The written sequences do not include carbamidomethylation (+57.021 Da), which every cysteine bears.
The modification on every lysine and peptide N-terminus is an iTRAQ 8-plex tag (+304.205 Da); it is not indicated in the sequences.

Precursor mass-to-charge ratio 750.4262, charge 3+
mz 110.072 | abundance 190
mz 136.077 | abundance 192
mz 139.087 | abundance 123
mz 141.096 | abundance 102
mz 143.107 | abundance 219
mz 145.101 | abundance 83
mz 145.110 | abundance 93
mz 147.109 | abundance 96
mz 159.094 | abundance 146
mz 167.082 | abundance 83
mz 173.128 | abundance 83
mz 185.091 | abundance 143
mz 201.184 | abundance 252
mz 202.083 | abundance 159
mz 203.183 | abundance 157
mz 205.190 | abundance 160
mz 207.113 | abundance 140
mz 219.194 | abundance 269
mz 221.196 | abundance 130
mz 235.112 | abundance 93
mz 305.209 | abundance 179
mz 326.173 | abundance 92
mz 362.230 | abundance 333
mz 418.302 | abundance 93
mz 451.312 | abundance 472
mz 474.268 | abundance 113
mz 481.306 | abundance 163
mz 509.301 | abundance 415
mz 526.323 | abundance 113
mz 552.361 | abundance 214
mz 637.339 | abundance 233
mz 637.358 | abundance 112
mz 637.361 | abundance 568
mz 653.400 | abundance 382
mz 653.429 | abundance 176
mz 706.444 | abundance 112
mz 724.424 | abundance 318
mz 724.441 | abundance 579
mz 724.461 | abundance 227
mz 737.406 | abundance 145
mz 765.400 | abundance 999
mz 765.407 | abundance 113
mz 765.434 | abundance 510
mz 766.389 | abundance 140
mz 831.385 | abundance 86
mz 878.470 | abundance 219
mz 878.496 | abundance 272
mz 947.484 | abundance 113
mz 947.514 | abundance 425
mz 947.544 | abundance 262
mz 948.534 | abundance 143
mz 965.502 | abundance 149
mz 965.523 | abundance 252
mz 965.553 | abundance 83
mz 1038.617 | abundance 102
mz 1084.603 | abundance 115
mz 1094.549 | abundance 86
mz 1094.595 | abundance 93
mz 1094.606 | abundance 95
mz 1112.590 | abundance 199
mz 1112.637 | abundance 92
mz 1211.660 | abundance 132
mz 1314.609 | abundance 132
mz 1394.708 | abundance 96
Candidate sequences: {"GFQQISFVNSIATTK": 0.99}
PTMs: only the fixed ones
Elemental formula: C88[13C]14H165N25[15N]2O29
Matched intensity: 39%
Cleavages seen: 12 of 14
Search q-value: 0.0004
Protein match: DNA topoisomerase 2 (TOP2B, A0ABI7X2W7)
Observed mass: 2248.257 Da
Annotation:
724.441,y4+
637.361,b3+
451.312,y1+
947.514,b6-H2O+
509.301,b2+
653.400,y3+
362.230,b1+
878.496,b5+
965.523,b6+
552.361,y2+
1112.590,b7+
305.209,tag ion
481.306,a2+
1211.660,b8+
1084.603,a7+
765.407,b4+
1394.708,b10-H2O+
1094.595,b7-H2O+

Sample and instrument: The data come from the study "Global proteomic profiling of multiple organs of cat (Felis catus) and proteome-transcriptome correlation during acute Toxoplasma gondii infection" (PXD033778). The specimen is from Felis catus. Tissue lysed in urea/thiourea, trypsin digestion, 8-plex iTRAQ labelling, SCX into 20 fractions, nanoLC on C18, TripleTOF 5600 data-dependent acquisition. Conditions of this sample: time: 7 days post-infection. Peptides were produced with trypsin as the protease. The mass spectrometer used for acquisition was TripleTOF 5600.